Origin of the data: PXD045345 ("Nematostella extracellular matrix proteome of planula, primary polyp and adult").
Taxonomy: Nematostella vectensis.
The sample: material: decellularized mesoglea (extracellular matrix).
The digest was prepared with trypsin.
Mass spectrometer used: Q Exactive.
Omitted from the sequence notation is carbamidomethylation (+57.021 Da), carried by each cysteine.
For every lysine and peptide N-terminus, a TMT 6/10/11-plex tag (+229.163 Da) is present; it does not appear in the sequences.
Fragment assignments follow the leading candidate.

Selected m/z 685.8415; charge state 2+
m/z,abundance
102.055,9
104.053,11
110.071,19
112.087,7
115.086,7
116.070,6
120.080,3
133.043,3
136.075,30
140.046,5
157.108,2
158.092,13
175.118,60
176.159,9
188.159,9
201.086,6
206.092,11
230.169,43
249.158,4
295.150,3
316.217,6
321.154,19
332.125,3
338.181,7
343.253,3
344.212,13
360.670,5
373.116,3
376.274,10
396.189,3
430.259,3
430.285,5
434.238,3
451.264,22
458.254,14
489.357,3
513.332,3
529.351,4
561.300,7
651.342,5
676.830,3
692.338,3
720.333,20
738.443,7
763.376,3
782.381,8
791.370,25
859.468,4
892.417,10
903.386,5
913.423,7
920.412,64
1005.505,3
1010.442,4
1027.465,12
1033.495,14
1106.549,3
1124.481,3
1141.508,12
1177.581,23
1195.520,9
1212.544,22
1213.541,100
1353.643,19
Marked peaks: 102.055 imm E, 104.053 imm M, 112.087 imm R-NH3, 136.075 imm Y, 157.108 y1-H2O, 158.092 y1-NH3, 175.118 y1, 201.086 AE internal, 230.169 intact tag, 316.217 a1, 321.154 y2-NH3, 332.125 MAE internal, 338.181 y2, 344.212 b1, 430.259 a2, 434.238 y3-NH3, 451.264 y3, 458.254 b2, 561.300 a3, 651.342 y5, 676.830 prec-H2O^2, 692.338 a4, 720.333 b4, 763.376 a5, 782.381 y6, 791.370 b5, 892.417 a6, 903.386 b6-NH3, 913.423 y7, 920.412 b6, 1005.505 a7, 1010.442 y8-NH3, 1027.465 y8, 1033.495 b7
Candidate: NNMMAEIYR
P(correct): 0.99
Modified residues: only the fixed ones
Molecular formula: C55[13C]4H96N15[15N]O17S2
Monoisotopic mass: 1369.6685 Da
Mass error: -0.1 ppm
Explained intensity: 59%
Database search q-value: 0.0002
Neutral mass: 1369.668 Da